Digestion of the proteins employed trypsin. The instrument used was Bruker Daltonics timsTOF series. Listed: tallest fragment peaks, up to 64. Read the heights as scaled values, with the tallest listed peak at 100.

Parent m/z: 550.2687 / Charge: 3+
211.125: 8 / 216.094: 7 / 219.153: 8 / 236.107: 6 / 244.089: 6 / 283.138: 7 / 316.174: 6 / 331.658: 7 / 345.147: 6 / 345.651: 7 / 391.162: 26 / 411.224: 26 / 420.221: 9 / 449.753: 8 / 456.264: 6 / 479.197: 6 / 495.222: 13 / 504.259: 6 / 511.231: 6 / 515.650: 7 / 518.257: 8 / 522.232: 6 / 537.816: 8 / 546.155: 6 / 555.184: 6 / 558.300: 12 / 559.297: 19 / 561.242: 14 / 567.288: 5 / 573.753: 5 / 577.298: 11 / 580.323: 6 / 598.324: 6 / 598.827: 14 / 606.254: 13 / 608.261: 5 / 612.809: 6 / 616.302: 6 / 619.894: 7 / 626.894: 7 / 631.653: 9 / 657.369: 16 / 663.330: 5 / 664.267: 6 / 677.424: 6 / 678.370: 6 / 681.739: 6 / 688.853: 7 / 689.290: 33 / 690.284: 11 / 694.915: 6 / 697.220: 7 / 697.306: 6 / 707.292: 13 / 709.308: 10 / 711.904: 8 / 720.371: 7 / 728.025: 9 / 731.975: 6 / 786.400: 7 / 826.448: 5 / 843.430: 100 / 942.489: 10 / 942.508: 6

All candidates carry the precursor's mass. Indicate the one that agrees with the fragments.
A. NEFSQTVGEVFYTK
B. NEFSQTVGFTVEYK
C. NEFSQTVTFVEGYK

Option A. Ion types: b and y; matched: 10 for A, 7 for B and 6 for C.

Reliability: 99%
What each peak is:
* 843.430 = y7
* 689.290 = b6-H2O
* 391.162 = b3
* 411.224 = y3
* 657.369 = y5
* 707.292 = b6
* 606.254 = b5
* 558.300 = y4
* 690.284 = b6-NH3
* 577.298 = y10-H2O(2+)
* 942.489 = y8
* 786.400 = y6
* 216.094 = a2
* 244.089 = b2